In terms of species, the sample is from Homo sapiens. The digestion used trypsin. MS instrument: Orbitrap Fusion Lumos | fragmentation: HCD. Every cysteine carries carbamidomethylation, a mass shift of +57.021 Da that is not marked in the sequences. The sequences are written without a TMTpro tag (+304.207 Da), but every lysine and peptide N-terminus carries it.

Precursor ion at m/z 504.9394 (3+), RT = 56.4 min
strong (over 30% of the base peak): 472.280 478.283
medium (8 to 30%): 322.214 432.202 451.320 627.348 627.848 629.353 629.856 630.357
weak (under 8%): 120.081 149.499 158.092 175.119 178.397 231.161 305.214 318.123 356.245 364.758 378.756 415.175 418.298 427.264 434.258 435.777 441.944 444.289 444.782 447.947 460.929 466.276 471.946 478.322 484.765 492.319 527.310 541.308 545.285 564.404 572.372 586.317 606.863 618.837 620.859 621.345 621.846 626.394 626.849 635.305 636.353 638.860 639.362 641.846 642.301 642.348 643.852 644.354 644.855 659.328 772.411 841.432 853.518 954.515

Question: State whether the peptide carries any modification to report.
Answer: Yes, namely phosphorylation on S3.

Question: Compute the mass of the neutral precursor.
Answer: 1511.796 Da, where the mass equals 3 times (m/z − 1.00728).

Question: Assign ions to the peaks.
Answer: 158.092 (y1-NH3); 175.119 (y1); 231.161 (b1++); 305.214 (intact tag); 318.123 (y2-NH3); 322.214 (b3-H3PO4++); 378.756 (b4-H3PO4++); 415.175 (y3-NH3); 432.202 (y3); 435.777 (b5-H3PO4++); 472.280 (precursor-H3PO4+++); 484.765 (b5++); 492.319 (b6-H3PO4++); 541.308 (b6++); 545.285 (y4); 620.859 (b8-H3PO4++); 642.301 (y5-NH3); 659.328 (y5); 772.411 (y6); 841.432 (y7-H3PO4); 954.515 (y8-H3PO4)

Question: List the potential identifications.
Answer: RLS[Phospho]LNLPCR
Conf.: almost certain

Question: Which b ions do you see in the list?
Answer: b1, b5 and b6.

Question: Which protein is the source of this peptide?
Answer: GRB2-associated-binding protein 3 (GAB3, Q8WWW8), residues 369 to 377.

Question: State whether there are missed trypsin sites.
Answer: The chain stayed uncut after R1, which makes 1.

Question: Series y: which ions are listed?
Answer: y1, y3, y4, y5 and y6.